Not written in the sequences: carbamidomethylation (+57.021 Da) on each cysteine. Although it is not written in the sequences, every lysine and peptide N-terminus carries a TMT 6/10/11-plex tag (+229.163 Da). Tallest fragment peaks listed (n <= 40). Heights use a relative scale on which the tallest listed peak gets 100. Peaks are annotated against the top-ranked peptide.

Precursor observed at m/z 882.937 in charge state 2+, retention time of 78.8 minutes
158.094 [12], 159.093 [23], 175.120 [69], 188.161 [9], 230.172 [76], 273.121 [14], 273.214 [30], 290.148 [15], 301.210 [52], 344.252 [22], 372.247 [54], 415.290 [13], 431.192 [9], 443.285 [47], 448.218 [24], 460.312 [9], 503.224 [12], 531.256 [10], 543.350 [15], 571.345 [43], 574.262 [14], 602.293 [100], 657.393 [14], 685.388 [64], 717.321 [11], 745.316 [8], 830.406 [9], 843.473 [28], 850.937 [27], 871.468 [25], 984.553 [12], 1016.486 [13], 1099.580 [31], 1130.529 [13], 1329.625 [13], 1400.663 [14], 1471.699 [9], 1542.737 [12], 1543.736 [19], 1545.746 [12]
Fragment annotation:
| m/z | ion |
|---|---|
| 175.120 | y1 +R |
| 290.148 | y2 +D |
| 448.218 | y4 +GT |
| 301.210 | b1 +A |
| 372.247 | b2 +A |
| 443.285 | b3 +A |
| 571.345 | b4 +Q |
| 685.388 | b5 +N |
| 871.468 | b6 +W |
| 984.553 | b7 +L |
| 1099.580 | b8 +D |
| 158.094 | y1-NH3 |
| 273.121 | y2-NH3 |
| 431.192 | y4-NH3 |
| 531.256 | y5-CH4SO |
| 602.293 | y6-CH4SO |
| 717.321 | y7-CH4SO |
| 830.406 | y8-CH4SO |
| 1016.486 | y9-CH4SO |
| 1130.529 | y10-CH4SO |
| 1329.625 | y12-CH4SO |
| 1400.663 | y13-CH4SO |
| 273.214 | a1 |
| 344.252 | a2 |
| 415.290 | a3 |
| 543.350 | a4 |
| 657.393 | a5 |
| 843.473 | a6 |
| 850.937 | parent-CH4SO++ |
| 159.093 | Imm-W |
| 230.172 | cleaved tag |
Best match: AAAQNWLDAM(+15.99)GTDR (99%)
Mods: oxidation on M10
Chemical formula: C71[13C]4H118N21[15N]O25S
Matched intensity: 90%
Bonds covered: 11 of 13
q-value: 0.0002
Observed mass: 1763.859 Da
Residues whose order the peaks leave open: A9-M10, G11-T12

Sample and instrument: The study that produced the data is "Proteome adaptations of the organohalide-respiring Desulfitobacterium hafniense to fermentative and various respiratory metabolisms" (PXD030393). This sample is of Desulfitobacterium hafniense DCB-2 origin. Enzyme used for proteolysis: trypsin. The mass spectrometer used was Orbitrap Fusion Lumos, with HCD as the fragmentation method.